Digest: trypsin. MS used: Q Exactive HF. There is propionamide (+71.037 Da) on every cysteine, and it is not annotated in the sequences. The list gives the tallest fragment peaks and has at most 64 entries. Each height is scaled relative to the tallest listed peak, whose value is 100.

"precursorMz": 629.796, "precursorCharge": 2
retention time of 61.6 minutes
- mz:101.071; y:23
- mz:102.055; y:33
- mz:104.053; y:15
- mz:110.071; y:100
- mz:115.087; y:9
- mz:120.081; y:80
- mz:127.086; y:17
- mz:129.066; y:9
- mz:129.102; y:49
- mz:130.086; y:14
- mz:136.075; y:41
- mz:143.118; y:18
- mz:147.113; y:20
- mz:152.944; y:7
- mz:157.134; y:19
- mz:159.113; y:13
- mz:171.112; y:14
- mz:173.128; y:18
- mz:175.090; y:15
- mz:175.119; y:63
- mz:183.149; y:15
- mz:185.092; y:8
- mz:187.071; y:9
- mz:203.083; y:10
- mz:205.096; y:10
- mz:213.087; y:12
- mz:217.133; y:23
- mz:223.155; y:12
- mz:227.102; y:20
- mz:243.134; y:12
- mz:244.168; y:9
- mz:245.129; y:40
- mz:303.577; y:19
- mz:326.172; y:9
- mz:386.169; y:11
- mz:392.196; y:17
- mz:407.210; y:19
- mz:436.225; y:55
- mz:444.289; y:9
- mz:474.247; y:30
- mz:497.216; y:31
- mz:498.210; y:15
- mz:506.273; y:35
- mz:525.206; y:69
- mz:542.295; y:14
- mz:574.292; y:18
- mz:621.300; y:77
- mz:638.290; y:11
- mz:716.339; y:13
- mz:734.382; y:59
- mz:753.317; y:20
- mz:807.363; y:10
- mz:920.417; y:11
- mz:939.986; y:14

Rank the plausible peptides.
(pyro)-QFEHLDVTMR
Match probability: 99%
Other possibilities: none

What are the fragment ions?
mz,ion
101.071,imm(Q)
102.055,imm(E)
104.053,imm(M)
110.071,imm(H)
120.081,imm(F)
175.119,y1
407.210,y3
436.225,y7^2
497.216,a4
506.273,y4
525.206,b4
621.300,y5
638.290,b5
734.382,y6
753.317,b6

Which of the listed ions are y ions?
y1, y3, y4, y5, y6 and y7.

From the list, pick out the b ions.
b4, b5 and b6.